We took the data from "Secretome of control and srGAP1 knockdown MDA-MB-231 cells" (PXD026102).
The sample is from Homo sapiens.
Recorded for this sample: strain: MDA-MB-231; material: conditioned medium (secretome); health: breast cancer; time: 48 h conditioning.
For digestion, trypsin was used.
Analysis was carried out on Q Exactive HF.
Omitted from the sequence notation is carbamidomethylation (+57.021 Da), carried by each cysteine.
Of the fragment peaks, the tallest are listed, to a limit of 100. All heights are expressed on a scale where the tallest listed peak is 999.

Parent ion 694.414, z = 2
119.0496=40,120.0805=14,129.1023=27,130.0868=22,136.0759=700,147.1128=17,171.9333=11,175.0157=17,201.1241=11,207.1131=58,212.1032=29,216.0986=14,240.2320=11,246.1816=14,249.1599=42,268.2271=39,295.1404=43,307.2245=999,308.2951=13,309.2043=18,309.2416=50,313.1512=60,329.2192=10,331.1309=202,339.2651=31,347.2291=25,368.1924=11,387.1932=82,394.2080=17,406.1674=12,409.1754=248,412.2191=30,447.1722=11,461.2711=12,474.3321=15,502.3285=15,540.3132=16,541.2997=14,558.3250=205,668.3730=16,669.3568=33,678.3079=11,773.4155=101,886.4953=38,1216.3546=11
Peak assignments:
147.1128,y1
246.1816,y2
502.3285,y4
773.4155,b7
886.4953,b8
129.1023,y1-H2O
130.0868,y1-NH3
Best candidate: IQTTVTELQKVK
Est. probability: 65%
Alternative assignments: QSPLATRRAFLK, 5%; something unlisted, 30%
Measured neutral mass: 1386.813 Da